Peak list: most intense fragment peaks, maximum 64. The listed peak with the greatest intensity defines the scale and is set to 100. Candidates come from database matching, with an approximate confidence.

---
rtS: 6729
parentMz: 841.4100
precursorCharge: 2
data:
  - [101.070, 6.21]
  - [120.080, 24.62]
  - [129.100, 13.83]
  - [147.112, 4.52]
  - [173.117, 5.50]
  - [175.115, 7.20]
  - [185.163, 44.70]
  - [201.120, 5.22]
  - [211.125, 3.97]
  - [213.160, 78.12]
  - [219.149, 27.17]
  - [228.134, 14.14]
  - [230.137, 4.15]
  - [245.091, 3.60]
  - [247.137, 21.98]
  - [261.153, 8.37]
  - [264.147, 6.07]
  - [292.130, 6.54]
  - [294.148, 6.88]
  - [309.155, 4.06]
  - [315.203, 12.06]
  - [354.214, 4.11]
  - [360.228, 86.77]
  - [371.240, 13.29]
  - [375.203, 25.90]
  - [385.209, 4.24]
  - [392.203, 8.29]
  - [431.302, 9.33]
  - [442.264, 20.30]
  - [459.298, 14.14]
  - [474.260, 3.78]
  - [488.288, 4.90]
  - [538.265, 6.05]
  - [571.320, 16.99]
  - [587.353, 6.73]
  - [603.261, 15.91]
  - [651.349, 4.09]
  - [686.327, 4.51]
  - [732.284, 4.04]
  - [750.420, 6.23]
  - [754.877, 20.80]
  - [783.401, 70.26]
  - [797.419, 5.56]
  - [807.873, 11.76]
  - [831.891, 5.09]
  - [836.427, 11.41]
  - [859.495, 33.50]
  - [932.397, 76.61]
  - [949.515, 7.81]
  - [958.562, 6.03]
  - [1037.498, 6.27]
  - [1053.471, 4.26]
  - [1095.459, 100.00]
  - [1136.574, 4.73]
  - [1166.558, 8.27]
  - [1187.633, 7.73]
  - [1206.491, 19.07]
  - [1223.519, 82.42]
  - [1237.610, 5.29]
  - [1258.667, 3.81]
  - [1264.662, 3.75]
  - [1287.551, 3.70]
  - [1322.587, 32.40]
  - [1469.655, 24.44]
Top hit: VIFVQYC[Methylthio]PDEAPVR [99%]
Mods: methylthio (MMTS) blocking on C7 | Calculated monoisotopic mass: 1680.8004 Da | Precursor mass error: +3.0 ppm | Bonds covered: 8 of 13 | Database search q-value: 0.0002 | Protein match: ADF-H domain-containing protein (HPBE_LOCUS12570, A0A3P8A8R3) | Location: 196-209 | Organism: Heligmosomoides polygyrus | Measured neutral mass: 1680.805 Da | Residues whose order the peaks leave open: V1-I2, P8-D9, E10-A11, P12-R14
Assigned peaks: y(3) (371.24); y(5) (571.32); y(7) (783.40); y(7)++ (392.20); y(8) (932.40); y(9) (1095.46); y(10) (1223.52); y(11) (1322.59); y(12) (1469.66); b(2) (213.16); b(3) (360.23); b(4) (459.30); b(5) (587.35); b(6) (750.42); y(3)-NH3 (354.21); y(10)-NH3 (1206.49); y(10)-H2O++ (603.26); a(2) (185.16); a(4) (431.30); VQ internal (228.13); QY internal (292.13); FVQ internal (375.20); IFVQ internal (488.29); FVQY internal (538.27); immonium Q (101.07); immonium F (120.08)

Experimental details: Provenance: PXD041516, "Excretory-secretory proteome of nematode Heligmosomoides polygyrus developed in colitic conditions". The sample was prepared from Heligmosomoides polygyrus bakeri. Proteins were cut into peptides with trypsin. Instrument | LTQ Orbitrap Elite.